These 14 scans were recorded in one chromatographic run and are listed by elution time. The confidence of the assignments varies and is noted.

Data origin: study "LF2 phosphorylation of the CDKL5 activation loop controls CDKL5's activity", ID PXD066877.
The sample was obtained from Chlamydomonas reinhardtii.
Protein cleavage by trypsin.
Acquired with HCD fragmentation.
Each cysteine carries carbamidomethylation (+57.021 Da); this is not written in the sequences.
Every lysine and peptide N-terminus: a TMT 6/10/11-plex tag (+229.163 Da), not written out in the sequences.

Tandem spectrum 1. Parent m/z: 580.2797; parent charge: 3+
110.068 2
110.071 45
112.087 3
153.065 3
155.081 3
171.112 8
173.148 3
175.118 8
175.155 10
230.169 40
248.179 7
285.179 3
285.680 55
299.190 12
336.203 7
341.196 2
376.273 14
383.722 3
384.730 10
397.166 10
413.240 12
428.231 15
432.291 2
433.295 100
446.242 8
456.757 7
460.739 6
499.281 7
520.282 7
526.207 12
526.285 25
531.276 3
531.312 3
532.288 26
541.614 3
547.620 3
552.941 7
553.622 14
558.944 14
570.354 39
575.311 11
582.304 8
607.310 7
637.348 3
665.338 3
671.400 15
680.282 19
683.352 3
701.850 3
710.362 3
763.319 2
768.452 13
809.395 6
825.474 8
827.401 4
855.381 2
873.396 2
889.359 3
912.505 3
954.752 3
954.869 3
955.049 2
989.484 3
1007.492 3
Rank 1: S[Phospho]EPGM[Oxidation]SGPTHGK (0.99)
Modified residues: phosphorylation on S1 and oxidation on M5
Share of listed intensity explained: 69%
Measured neutral mass: 1737.817 Da
Fragment annotation: 376.273 y_1 | 433.295 y_2 | 570.354 y_3 | 285.680 y_3++ | 671.400 y_4 | 336.203 y_4++ | 768.452 y_5 | 384.730 y_5++ | 825.474 y_6 | 413.240 y_6++ | 912.505 y_7 | 456.757 y_7++ | 607.310 y_10++ | 397.166 b_1 | 526.207 b_2 | 680.282 b_4 | 575.311 y_10-CH4SO++ | 428.231 b_2-H3PO4 | 582.304 b_4-H3PO4 | 763.319 b_5-CH4SO | 873.396 b_7-H3PO4 | 547.620 precursor-H3PO4+++ | 558.944 precursor-CH4SO+++ | 155.081 int PG | 110.071 immonium H | 230.169 whole tag

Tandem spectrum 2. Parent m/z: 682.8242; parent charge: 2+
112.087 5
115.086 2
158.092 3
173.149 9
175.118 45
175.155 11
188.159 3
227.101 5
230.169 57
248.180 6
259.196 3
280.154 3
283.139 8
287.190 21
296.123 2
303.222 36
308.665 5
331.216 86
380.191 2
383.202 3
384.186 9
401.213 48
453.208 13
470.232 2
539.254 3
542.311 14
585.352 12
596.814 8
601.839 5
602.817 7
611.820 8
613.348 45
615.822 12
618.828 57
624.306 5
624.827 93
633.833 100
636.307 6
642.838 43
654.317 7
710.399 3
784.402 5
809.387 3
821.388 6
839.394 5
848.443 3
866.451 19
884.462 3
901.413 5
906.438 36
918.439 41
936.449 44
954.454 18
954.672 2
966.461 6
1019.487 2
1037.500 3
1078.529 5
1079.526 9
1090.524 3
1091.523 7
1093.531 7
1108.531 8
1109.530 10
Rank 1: TPGGAPSS[Phospho]PER (0.95)
Modified residues: phosphorylation on S8
Share of listed intensity explained: 52%
Measured neutral mass: 1363.634 Da
Fragment annotation: 175.118 y_1 | 401.213 y_3 | 331.216 b_1 | 542.311 b_4 | 613.348 b_5 | 710.399 b_6 | 158.092 y_1-NH3 | 383.202 y_3-H2O | 384.186 y_3-NH3 | 470.232 y_4-H3PO4 | 654.317 y_6-H3PO4 | 839.394 y_9-H3PO4 | 936.449 y_10-H3PO4 | 866.451 b_8-H3PO4 | 303.222 a_1 | 585.352 a_5 | 633.833 precursor-H3PO4++ | 227.101 int PE | 283.139 int PGGA | 380.191 int PGGAP | 112.087 immonium R-NH3 | 230.169 whole tag

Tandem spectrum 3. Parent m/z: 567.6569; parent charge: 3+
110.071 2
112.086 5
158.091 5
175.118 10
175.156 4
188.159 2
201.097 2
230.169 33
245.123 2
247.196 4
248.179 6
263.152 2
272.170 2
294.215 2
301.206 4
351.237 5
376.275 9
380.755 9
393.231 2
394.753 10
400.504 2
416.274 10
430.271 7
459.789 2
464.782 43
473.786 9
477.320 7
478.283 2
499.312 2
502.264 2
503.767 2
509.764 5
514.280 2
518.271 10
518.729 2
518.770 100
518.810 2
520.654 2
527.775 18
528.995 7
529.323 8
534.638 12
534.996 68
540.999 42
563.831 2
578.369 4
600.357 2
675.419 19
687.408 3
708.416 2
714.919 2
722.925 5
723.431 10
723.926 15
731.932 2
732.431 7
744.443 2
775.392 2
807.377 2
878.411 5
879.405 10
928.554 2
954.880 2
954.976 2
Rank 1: KNSAS[Phospho]PTTK (0.99)
Modified residues: phosphorylation on S5
Share of listed intensity explained: 37%
Measured neutral mass: 1699.949 Da
Fragment annotation: 376.275 y_1 | 477.320 y_2 | 578.369 y_3 | 675.419 y_4 | 294.215 b_1++ | 351.237 b_2++ | 394.753 b_3++ | 430.271 b_4++ | 744.443 y_5-H3PO4 | 928.554 b_5-H3PO4 | 464.782 b_5-H3PO4++ | 563.831 b_7-H3PO4++ | 534.996 precursor-H3PO4+++ | 230.169 whole tag

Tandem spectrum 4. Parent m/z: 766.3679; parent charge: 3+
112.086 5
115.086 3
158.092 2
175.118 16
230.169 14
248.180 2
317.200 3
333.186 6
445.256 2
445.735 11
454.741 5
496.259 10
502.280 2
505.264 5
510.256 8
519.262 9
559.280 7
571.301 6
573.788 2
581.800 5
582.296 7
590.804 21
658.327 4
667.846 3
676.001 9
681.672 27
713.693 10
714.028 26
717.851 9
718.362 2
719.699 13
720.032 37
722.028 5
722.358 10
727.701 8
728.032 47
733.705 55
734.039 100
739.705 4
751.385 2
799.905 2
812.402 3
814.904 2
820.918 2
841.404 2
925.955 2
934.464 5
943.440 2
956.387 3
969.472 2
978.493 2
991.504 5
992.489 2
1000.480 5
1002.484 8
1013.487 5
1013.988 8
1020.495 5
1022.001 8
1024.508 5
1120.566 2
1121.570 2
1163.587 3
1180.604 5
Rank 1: SGAGS[Phospho]YREPPSPSRPESAR (0.98)
Modified residues: phosphorylation on S5
Share of listed intensity explained: 46%
Measured neutral mass: 2296.082 Da
Fragment annotation: 175.118 y_1 | 333.186 y_3 | 559.280 y_5 | 1180.604 y_11 | 590.804 y_11++ | 814.904 y_14++ | 317.200 b_1 | 445.256 b_3 | 502.280 b_4 | 158.092 y_1-NH3 | 969.472 y_9-NH3 | 581.800 y_11-H2O++ | 582.296 y_11-NH3++ | 571.301 b_5-H3PO4 | 445.735 b_7-H3PO4++ | 510.256 b_8-H3PO4++ | 820.918 b_14-H3PO4++ | 733.705 precursor-H3PO4+++ | 112.086 immonium R-NH3 | 230.169 whole tag | 734.039 precursor-H3PO4+++ iso1

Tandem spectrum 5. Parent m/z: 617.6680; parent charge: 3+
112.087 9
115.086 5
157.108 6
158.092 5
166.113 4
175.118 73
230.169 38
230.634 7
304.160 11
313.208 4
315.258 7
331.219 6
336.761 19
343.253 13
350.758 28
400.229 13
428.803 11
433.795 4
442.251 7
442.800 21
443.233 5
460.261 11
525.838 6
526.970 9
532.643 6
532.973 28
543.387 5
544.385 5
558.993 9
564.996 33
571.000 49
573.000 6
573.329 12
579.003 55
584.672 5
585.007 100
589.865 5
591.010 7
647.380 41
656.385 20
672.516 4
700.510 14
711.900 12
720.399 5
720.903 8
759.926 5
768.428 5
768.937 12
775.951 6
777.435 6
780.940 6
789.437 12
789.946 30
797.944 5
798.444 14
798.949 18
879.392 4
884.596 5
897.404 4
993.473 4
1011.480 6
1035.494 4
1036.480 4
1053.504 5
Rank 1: LKPSPS[Phospho]QDERR (0.95)
Modified residues: phosphorylation on S6
Share of listed intensity explained: 52%
Measured neutral mass: 1849.982 Da
Fragment annotation: 175.118 y_1 | 331.219 y_2 | 166.113 y_2++ | 460.261 y_3 | 230.634 y_3++ | 343.253 b_1 | 700.510 b_2 | 350.758 b_2++ | 884.596 b_4 | 442.800 b_4++ | 157.108 y_1-H2O | 158.092 y_1-NH3 | 313.208 y_2-H2O | 442.251 y_3-H2O | 443.233 y_3-NH3 | 1053.504 y_9-H3PO4 | 433.795 b_4-H2O++ | 525.838 b_6-H3PO4++ | 589.865 b_7-H3PO4++ | 647.380 b_8-H3PO4++ | 711.900 b_9-H3PO4++ | 789.946 b_10-H3PO4++ | 315.258 a_1 | 672.516 a_2 | 585.007 precursor-H3PO4+++ | 112.087 immonium R-NH3 | 230.169 whole tag

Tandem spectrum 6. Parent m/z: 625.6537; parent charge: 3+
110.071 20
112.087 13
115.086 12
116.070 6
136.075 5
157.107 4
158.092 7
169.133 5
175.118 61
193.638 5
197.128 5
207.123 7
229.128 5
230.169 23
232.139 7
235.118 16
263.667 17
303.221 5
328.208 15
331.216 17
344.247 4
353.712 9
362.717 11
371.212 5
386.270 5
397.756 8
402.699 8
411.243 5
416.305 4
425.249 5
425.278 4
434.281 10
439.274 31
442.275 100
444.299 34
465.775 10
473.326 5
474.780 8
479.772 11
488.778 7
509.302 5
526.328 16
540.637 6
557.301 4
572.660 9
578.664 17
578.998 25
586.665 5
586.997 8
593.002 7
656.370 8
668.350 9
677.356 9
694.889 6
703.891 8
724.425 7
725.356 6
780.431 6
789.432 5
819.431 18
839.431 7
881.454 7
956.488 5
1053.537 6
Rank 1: RAS[Phospho]PTPHYVDPVAR (0.98)
Modified residues: phosphorylation on S3
Share of listed intensity explained: 55%
Measured neutral mass: 1873.939 Da
Fragment annotation: 175.118 y_1 | 442.275 y_4 | 557.301 y_5 | 656.370 y_6 | 819.431 y_7 | 956.488 y_8 | 1053.537 y_9 | 386.270 b_1 | 193.638 b_1++ | 157.107 y_1-H2O | 158.092 y_1-NH3 | 229.128 y_2-NH3 | 425.249 y_4-NH3 | 526.328 b_3-H3PO4 | 263.667 b_3-H3PO4++ | 724.425 b_5-H3PO4 | 362.717 b_5-H3PO4++ | 402.699 b_5-H2O++ | 411.243 b_6-H3PO4++ | 479.772 b_7-H3PO4++ | 668.350 b_10-H3PO4++ | 169.133 int PV-CO | 197.128 int PV | 207.123 int PH-CO | 235.118 int PH | 110.071 immonium H | 112.087 immonium R-NH3 | 136.075 immonium Y | 230.169 whole tag

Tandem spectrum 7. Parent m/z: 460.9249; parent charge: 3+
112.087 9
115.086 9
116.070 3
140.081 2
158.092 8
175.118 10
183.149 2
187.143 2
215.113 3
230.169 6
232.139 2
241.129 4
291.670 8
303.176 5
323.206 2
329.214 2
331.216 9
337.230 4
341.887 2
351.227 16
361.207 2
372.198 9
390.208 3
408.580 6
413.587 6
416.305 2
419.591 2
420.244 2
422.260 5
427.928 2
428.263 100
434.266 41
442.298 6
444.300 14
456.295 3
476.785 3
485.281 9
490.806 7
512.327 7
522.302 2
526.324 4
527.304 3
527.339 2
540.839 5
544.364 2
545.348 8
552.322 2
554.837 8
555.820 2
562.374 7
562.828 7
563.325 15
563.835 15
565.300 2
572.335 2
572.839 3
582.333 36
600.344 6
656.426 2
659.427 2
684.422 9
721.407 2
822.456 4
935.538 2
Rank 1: TLTRPLS[Phospho]AGR (0.99)
Modified residues: phosphorylation on S7
Share of listed intensity explained: 59%
Measured neutral mass: 1379.753 Da
Fragment annotation: 175.118 y_1 | 232.139 y_2 | 303.176 y_3 | 331.216 b_1 | 444.300 b_2 | 545.348 b_3 | 351.227 b_4++ | 456.295 b_6++ | 158.092 y_1-NH3 | 215.113 y_2-NH3 | 372.198 y_4-H3PO4 | 485.281 y_5-H3PO4 | 582.333 y_6-H3PO4 | 291.670 y_6-H3PO4++ | 420.244 y_8-H3PO4++ | 476.785 y_9-H3PO4++ | 527.339 b_3-H2O | 684.422 b_4-NH3 | 490.806 b_7-H3PO4++ | 526.324 b_8-H3PO4++ | 554.837 b_9-H3PO4++ | 416.305 a_2 | 428.263 precursor-H3PO4+++ | 112.087 immonium R-NH3 | 230.169 whole tag

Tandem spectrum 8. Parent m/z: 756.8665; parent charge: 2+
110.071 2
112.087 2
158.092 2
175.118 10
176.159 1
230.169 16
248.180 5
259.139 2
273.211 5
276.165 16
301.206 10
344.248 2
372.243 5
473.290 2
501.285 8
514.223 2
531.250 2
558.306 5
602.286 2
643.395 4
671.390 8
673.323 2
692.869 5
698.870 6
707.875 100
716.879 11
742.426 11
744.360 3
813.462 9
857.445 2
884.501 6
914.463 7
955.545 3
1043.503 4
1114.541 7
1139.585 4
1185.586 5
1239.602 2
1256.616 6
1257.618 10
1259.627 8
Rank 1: AAEGLAAAGS[Phospho]ETR (0.99)
Modified residues: phosphorylation on S10
Share of listed intensity explained: 79%
Measured neutral mass: 1511.718 Da
Fragment annotation: 175.118 y_1 | 276.165 y_2 | 301.206 b_1 | 372.243 b_2 | 501.285 b_3 | 558.306 b_4 | 671.390 b_5 | 742.426 b_6 | 813.462 b_7 | 884.501 b_8 | 158.092 y_1-NH3 | 259.139 y_2-NH3 | 531.250 y_5-H3PO4 | 602.286 y_6-H3PO4 | 673.323 y_7-H3PO4 | 744.360 y_8-H3PO4 | 857.445 y_9-H3PO4 | 914.463 y_10-H3PO4 | 1043.503 y_11-H3PO4 | 1114.541 y_12-H3PO4 | 1139.585 b_11-H3PO4 | 273.211 a_1 | 344.248 a_2 | 473.290 a_3 | 643.395 a_5 | 707.875 precursor-H3PO4++ | 112.087 immonium R-NH3 | 230.169 whole tag

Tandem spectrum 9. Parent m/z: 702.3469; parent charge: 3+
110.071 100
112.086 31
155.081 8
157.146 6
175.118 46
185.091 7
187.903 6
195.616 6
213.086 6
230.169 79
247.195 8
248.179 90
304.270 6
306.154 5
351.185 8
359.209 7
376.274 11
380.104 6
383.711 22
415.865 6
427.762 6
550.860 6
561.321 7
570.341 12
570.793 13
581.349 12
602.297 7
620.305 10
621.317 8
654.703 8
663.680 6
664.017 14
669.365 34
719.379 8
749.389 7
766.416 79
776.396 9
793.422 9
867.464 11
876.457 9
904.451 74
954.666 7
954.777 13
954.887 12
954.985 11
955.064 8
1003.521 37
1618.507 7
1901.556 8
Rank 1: ESSSVGQVHTPPTGGS[Phospho]LR (0.50); else ESSSVGQVHTPPT[Phospho]GGSLR (0.45)
Measured neutral mass: 2104.019 Da
Fragment annotation (top candidate): 175.118 y_1 | 359.209 b_1 | 620.305 b_4 | 719.379 b_5 | 776.396 b_6 | 904.451 b_7 | 1003.521 b_8 | 570.793 b_9++ | 621.317 b_10++ | 669.365 y_7-H3PO4 | 766.416 y_8-H3PO4 | 383.711 y_8-H3PO4++ | 867.464 y_9-H3PO4 | 602.297 b_4-H2O | 876.457 a_7 | 110.071 immonium H | 112.086 immonium R-NH3 | 230.169 whole tag

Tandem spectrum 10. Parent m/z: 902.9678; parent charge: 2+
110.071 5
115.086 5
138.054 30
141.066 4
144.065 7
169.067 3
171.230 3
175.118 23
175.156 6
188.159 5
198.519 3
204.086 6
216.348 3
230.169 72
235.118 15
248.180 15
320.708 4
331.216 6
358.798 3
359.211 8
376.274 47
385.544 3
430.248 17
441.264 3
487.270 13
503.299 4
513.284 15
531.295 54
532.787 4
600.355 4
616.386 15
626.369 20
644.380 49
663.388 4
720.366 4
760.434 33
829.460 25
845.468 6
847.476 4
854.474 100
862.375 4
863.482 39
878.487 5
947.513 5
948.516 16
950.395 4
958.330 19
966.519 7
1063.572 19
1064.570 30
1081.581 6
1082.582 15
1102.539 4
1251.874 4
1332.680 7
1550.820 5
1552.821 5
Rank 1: EATLPHS[Phospho]PTADK (0.99)
Modified residues: phosphorylation on S7
Share of listed intensity explained: 49%
Measured neutral mass: 1803.921 Da
Fragment annotation: 376.274 y_1 | 663.388 y_4 | 760.434 y_5 | 359.211 b_1 | 430.248 b_2 | 531.295 b_3 | 644.380 b_4 | 878.487 b_6 | 829.460 y_6-H3PO4 | 966.519 y_7-H3PO4 | 1063.572 y_8-H3PO4 | 513.284 b_3-H2O | 626.369 b_4-H2O | 947.513 b_7-H3PO4 | 331.216 a_1 | 503.299 a_3 | 616.386 a_4 | 110.071 immonium H | 230.169 whole tag

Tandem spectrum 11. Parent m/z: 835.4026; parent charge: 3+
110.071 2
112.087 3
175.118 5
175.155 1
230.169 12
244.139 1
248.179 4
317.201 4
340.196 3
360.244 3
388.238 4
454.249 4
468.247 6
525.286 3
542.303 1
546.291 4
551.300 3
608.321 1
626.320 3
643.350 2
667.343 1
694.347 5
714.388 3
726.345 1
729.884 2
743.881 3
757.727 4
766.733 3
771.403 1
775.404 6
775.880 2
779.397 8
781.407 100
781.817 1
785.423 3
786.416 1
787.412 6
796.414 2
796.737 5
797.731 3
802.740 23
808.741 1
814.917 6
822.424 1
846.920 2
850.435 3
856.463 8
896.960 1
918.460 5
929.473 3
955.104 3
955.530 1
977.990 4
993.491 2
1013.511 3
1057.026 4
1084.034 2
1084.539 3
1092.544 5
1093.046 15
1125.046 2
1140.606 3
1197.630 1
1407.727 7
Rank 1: SAYGGNRPSM[Oxidation]ANVAAATGQLS[Phospho]R (0.95)
Modified residues: oxidation on M10 and phosphorylation on S21
Share of listed intensity explained: 28%
Measured neutral mass: 2503.186 Da
Fragment annotation: 175.118 y_1 | 317.201 b_1 | 388.238 b_2 | 551.300 b_3 | 608.321 b_4 | 468.247 b_7++ | 726.345 b_12++ | 775.880 b_13++ | 846.920 b_15++ | 244.139 y_2-H3PO4 | 542.303 y_5-H3PO4 | 643.350 y_6-H3PO4 | 714.388 y_7-H3PO4 | 785.423 y_8-H3PO4 | 856.463 y_9-H3PO4 | 955.530 y_10-H3PO4 | 1140.606 y_12-H3PO4 | 918.460 b_7-NH3 | 360.244 a_2 | 802.740 precursor-H3PO4+++ | 112.087 immonium R-NH3 | 230.169 whole tag

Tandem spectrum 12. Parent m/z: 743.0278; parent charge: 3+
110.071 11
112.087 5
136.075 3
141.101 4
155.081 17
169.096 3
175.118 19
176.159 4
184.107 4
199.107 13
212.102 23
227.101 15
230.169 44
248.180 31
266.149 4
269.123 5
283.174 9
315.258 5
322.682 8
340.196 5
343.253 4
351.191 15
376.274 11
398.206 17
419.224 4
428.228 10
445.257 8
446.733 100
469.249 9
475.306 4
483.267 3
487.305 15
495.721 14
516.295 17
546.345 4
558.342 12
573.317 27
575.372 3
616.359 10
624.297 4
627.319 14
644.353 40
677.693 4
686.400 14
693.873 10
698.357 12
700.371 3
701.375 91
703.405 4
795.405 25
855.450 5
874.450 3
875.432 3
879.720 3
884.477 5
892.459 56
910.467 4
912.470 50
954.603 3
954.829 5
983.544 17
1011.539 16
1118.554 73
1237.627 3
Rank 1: SAGAGAGPGGVPEPPASAGPAS[Phospho]R (0.50); else SAGAGAGPGGVPEPPAS[Phospho]AGPASR (0.50)
Measured neutral mass: 2226.062 Da
Fragment annotation (top candidate): 175.118 y_1 | 495.721 y_10++ | 445.257 b_3 | 516.295 b_4 | 573.317 b_5 | 644.353 b_6 | 701.375 b_7 | 855.450 b_9 | 912.470 b_10 | 1011.539 b_11 | 1237.627 b_13 | 469.249 y_5-H3PO4 | 627.319 y_7-H3PO4 | 698.357 y_8-H3PO4 | 795.405 y_9-H3PO4 | 398.206 y_9-H3PO4++ | 892.459 y_10-H3PO4 | 446.733 y_10-H3PO4++ | 1118.554 y_12-H3PO4 | 616.359 a_6 | 884.477 a_10 | 983.544 a_11 | 141.101 int PA-CO | 155.081 int GP | 169.096 int PA | 199.107 int PE-CO | 212.102 int GPG | 227.101 int PE | 266.149 int PPA | 269.123 int GPGG | 112.087 immonium R-NH3 | 230.169 whole tag

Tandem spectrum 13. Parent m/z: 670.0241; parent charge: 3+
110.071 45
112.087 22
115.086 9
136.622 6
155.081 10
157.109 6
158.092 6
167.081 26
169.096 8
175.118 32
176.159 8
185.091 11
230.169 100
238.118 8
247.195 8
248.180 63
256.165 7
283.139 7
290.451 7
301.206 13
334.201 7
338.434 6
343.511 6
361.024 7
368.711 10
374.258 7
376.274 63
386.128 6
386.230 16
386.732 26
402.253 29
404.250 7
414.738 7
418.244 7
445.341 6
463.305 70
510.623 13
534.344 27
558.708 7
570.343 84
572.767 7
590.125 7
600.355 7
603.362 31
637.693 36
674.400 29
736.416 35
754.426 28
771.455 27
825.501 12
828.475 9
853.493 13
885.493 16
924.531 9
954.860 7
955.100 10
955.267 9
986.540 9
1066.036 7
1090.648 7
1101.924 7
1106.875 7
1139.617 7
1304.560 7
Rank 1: ATPAPSVATGGPAS[Phospho]ASK (0.99)
Modified residues: phosphorylation on S14
Share of listed intensity explained: 61%
Measured neutral mass: 2007.050 Da
Fragment annotation: 376.274 y_1 | 463.305 y_2 | 534.344 y_3 | 301.206 b_1 | 402.253 b_2 | 570.343 b_4 | 754.426 b_6 | 853.493 b_7 | 924.531 b_8 | 1139.617 b_11 | 603.362 y_4-H3PO4 | 674.400 y_5-H3PO4 | 771.455 y_6-H3PO4 | 386.230 y_6-H3PO4++ | 828.475 y_7-H3PO4 | 414.738 y_7-H3PO4++ | 885.493 y_8-H3PO4 | 986.540 y_9-H3PO4 | 736.416 b_6-H2O | 374.258 a_2 | 825.501 a_7 | 155.081 int GP | 167.081 int PS-H2O | 169.096 int PA | 185.091 int PS | 283.139 int GGPA | 230.169 whole tag

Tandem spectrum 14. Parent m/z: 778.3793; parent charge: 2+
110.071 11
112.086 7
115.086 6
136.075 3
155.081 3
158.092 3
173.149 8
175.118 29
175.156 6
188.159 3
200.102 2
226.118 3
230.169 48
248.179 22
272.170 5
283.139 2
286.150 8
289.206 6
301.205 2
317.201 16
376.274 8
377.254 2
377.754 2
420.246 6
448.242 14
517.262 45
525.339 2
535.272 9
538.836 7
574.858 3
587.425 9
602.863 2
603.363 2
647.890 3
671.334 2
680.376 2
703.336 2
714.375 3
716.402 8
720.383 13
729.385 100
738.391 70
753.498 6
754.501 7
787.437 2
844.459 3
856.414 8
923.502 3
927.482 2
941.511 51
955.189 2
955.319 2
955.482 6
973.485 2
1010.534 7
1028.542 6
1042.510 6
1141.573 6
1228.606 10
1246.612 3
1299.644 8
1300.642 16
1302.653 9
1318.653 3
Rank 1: SMS[Phospho]PGAGGVSLQR (0.99)
Modified residues: phosphorylation on S3
Share of listed intensity explained: 58%
Measured neutral mass: 1554.744 Da
Fragment annotation: 175.118 y_1 | 716.402 y_7 | 787.437 y_8 | 844.459 y_9 | 941.511 y_10 | 317.201 b_1 | 448.242 b_2 | 158.092 y_1-NH3 | 286.150 y_2-NH3 | 923.502 y_10-H2O | 1010.534 y_11-H3PO4 | 1141.573 y_12-H3PO4 | 517.262 b_3-H3PO4 | 671.334 b_5-H3PO4 | 856.414 b_8-H3PO4 | 955.482 b_9-H3PO4 | 1042.510 b_10-H3PO4 | 289.206 a_1 | 420.246 a_2 | 729.385 precursor-H3PO4++ | 155.081 int PG | 226.118 int PGA | 283.139 int PGAG | 112.086 immonium R-NH3 | 230.169 whole tag